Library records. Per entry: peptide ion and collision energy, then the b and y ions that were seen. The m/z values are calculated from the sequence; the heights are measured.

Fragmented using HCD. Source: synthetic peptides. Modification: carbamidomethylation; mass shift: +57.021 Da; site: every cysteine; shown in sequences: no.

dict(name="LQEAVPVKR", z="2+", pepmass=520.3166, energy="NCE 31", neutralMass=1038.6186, msms=[
    (798.483,999,"y7"),
    (499.335,649,"y4"),
    (242.150,529,"b2"),
    (669.441,330,"y6"),
    (175.119,190,"y1"),
    (463.775,190,"y8++"),
    (598.404,180,"y5"),
    (371.193,150,"b3"),
    (442.230,120,"b4"),
    (399.745,70,"y7++"),
    (541.298,40,"b5"),
    (926.542,40,"y8"),
    (303.214,20,"y2"),
    (335.224,10,"y6++")
])

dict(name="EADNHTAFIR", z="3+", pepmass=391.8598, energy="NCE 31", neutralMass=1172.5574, msms=[
    (607.356,999,"y5"),
    (435.271,749,"y3"),
    (175.119,699,"y1"),
    (506.309,689,"y4"),
    (288.203,400,"y2"),
    (372.711,330,"y6++"),
    (487.246,220,"y8++"),
    (744.415,150,"y6"),
    (429.733,110,"y7++"),
    (522.765,70,"y9++"),
    (218.139,40,"y3++")
])

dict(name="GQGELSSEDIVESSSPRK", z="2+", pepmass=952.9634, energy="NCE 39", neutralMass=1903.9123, msms=[
    (186.087,999,"b2"),
    (661.363,989,"y6"),
    (889.474,829,"y8"),
    (790.405,729,"y7"),
    (1420.691,659,"y13"),
    (243.109,589,"b3"),
    (1002.558,549,"y9"),
    (1246.627,420,"y11"),
    (1117.585,390,"y10"),
    (1333.659,380,"y12"),
    (400.267,310,"y3"),
    (1533.776,220,"y14"),
    (487.299,180,"y4"),
    (147.113,150,"y1"),
    (372.151,130,"b4"),
    (574.331,130,"y5"),
    (1719.840,130,"y16")
])

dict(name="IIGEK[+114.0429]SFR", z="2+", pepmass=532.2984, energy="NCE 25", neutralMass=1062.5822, msms=[
    (837.421,999,"y6"),
    (475.756,220,"y7++"),
    (227.175,190,"b2"),
    (419.214,150,"y6++"),
    (950.505,80,"y7"),
    (651.357,60,"y4"),
    (409.219,40,"y3"),
    (780.400,40,"y5"),
    (284.197,20,"b3"),
    (655.377,20,"b5"),
    (175.119,10,"y1"),
    (322.187,10,"y2"),
    (390.704,10,"y5++"),
    (413.239,10,"b4")
])

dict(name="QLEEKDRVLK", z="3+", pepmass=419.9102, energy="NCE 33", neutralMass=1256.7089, msms=[
    (147.113,999,"y1"),
    (630.393,637,"y5"),
    (508.790,348,"y8++"),
    (556.309,319,"b9++"),
    (379.748,304,"y6++"),
    (444.269,304,"y7++"),
    (565.332,290,"y9++"),
    (758.488,290,"y6"),
    (260.197,232,"y2"),
    (515.366,217,"y4"),
    (258.187,145,"y4++"),
    (315.700,130,"y5++"),
    (887.531,130,"y7"),
    (242.150,101,"b2"),
    (628.330,72,"b5"),
    (359.265,43,"y3"),
    (450.233,29,"b7++"),
    (1016.573,29,"y8")
])

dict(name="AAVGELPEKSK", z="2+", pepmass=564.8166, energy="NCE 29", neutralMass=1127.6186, msms=[
    (887.483,999,"y8"),
    (493.779,779,"y9++"),
    (588.335,669,"y5"),
    (701.419,350,"y6"),
    (986.552,270,"y9"),
    (143.081,250,"b2"),
    (444.245,220,"y8++"),
    (147.113,200,"y1"),
    (529.298,200,"y10++"),
    (242.150,180,"b3"),
    (830.462,130,"y7"),
    (428.214,100,"b5"),
    (234.145,90,"y2"),
    (541.298,90,"b6"),
    (299.171,80,"b4"),
    (362.240,50,"y3"),
    (415.735,20,"y7++")
])

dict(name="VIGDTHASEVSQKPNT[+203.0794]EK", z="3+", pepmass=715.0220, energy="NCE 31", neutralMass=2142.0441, msms=[
    (1009.495,999,"b10"),
    (694.352,859,"b7"),
    (1224.585,819,"b12"),
    (910.427,799,"b9"),
    (1352.680,789,"b13"),
    (213.160,769,"b2"),
    (623.315,759,"b6"),
    (791.378,609,"y5"),
    (965.953,300,"y16++"),
    (1022.495,190,"y17++"),
    (1449.707,190,"y11"),
    (782.392,180,"b15++")
])

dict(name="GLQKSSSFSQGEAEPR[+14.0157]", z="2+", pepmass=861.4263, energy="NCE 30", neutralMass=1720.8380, msms=[
    (1295.586,999,"y12"),
    (286.187,619,"y2"),
    (1208.554,509,"y11"),
    (712.344,320,"y13++"),
    (887.422,320,"y8"),
    (1121.522,250,"y10"),
    (1423.681,250,"y13"),
    (1034.490,240,"y9"),
    (299.171,220,"b3"),
    (776.374,190,"y14++"),
    (171.113,160,"b2"),
    (672.331,160,"y6"),
    (486.267,150,"y4"),
    (514.298,140,"b5"),
    (800.390,130,"y7"),
    (767.363,120,"b15++"),
    (1436.665,110,"b14"),
    (427.266,40,"b4"),
    (601.330,40,"b6"),
    (688.362,40,"b7")
])